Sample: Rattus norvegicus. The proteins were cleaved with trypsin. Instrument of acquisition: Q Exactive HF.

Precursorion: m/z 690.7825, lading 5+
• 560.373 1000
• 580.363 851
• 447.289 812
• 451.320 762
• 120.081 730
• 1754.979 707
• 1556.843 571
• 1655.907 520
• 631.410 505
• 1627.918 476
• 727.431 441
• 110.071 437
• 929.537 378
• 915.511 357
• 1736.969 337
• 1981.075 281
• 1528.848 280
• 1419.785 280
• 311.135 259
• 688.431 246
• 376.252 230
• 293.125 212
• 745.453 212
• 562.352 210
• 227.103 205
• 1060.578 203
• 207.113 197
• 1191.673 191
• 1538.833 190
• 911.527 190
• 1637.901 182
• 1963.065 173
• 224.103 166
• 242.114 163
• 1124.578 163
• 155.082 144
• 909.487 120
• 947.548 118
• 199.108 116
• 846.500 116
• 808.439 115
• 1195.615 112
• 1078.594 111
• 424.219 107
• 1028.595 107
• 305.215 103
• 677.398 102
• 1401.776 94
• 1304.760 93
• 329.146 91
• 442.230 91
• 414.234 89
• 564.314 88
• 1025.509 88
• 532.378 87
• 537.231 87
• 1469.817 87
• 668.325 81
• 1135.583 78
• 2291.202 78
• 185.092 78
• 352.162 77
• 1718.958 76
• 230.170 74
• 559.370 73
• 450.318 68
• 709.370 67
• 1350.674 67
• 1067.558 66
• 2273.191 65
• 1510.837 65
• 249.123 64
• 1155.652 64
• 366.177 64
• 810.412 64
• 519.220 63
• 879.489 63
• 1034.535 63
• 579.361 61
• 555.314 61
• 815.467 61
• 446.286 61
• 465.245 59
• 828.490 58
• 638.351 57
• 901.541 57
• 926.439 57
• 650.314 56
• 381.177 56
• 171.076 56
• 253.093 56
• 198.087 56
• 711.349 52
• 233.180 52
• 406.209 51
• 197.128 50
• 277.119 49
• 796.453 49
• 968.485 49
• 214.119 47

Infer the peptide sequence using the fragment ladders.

Precursor m/z = 690.7825, charge = 5+, neutral mass = 3448.876 Da.

The y ions, taken from the C-terminus, build up from water plus a proton (19.018):
y1 451.320: +432.302 = K(+304.21)
y2 580.363: +129.043 = E
y3 727.431: +147.068 = F
y5 915.511: +188.080 = maybe G + M, or S + T; order not shown
y6 1028.595: +113.084 = L/I
y(n) 1469.817: +441.222 = residues not identified by this step
Step from the final y ion to the whole peptide (MH+): 1980.07 = residues not identified by this step

b series from the N-terminal end, starting value H+ (1.007):
b1 376.252: +375.245 = A with the terminal +304.21
b2 447.289: +71.037 = A
b3 560.373: +113.084 = L/I
b4 631.410: +71.037 = A
b5 688.431: +57.021 = G
b6 745.453: +57.022 = G
b7 846.500: +101.047 = T
b8 947.548: +101.048 = T
b9 1078.594: +131.046 = M
b10 1191.673: +113.079 = L/I
b11 1304.760: +113.087 = L/I
b12 1419.785: +115.025 = D
b13 1556.843: +137.058 = H
b14 1655.907: +99.064 = V
b15 1754.979: +99.072 = V
b17 1981.075: +226.096 = maybe E + P; order not shown

Partial sequence: (tmtpro)-AALAGGTTMLLDHVV[226.096 Da][441.222 Da]L[188.080 Da]FEK(tmtpro). Read L as L or I.

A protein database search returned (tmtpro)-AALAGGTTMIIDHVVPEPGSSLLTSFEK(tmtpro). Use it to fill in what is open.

Gap 226.096 -> PE (226.095)
Gap 441.222 -> PGSSL (441.222)
Gap 188.080 -> TS (188.080)
Peptide mass: 3448.877 Da (calculated).

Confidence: 0.99
Identified fragments: 560.373 b3, 580.363 y2, 447.289 b2, 451.320 y1, 120.081 imm. F, 1754.979 b15, 1556.843 b13, 1655.907 b14, 631.410 b4, 1627.918 a14, 727.431 y3, 110.071 imm. H, 929.537 b8-H2O, 915.511 y5, 1736.969 b15-H2O, 1981.075 b17, 1528.848 a13, 1419.785 b12, 688.431 b5, 376.252 b1, 745.453 b6, 562.352 y2-H2O, 227.103 int. PE, 1060.578 b9-H2O, 1191.673 b10, 1538.833 b13-H2O, 1637.901 b14-H2O, 1963.065 b17-H2O, 224.103 int. PGS-H2O, 242.114 int. PGS, 155.082 int. PG, 947.548 b8, 199.108 int. PE-CO, 846.500 b7, 1078.594 b9, 1028.595 y6, 305.215 cleaved tag, 1401.776 b12-H2O, 1304.760 b11, 329.146 int. PGSS, 442.230 int. PGSSL, 532.378 a3, 1469.817 y11, 2291.202 b21-H2O, 352.162 int. DHV, 249.123 int. FE-CO, 366.177 int. IDH, 555.314 int. PGSSLL, 465.245 int. IDHV, 828.490 b7-H2O, 381.177 int. PEPG, 253.093 int. DH, 197.128 int. VP, 277.119 int. FE, 796.453 y4-H2O